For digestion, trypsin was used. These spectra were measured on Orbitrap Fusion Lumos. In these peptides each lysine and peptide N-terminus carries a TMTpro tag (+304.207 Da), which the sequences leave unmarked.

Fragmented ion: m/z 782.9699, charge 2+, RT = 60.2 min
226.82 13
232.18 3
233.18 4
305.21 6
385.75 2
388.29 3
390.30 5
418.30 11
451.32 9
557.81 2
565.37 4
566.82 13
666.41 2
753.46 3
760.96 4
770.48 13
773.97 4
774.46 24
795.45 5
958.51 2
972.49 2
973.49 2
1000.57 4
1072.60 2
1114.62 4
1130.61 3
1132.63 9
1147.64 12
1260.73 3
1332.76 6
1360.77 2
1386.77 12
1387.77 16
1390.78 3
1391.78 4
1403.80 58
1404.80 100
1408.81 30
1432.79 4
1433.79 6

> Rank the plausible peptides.
- IFTEYRK [99%]

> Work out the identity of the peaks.
y1 = 451.32, y3 = 770.48, y5 = 1000.57, y6 = 1147.64, b1 = 418.30, b2 = 565.37, b3 = 666.41, b4 = 795.45, b5 = 958.51, b6 = 1114.62, b6^2 = 557.81, y3-NH3 = 753.46, y6-NH3 = 1130.61, a1 = 390.30, p-H2O^2 = 773.97, p-NH3^2 = 774.46, cleaved tag = 305.21

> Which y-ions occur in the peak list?
y1, y3, y5 and y6.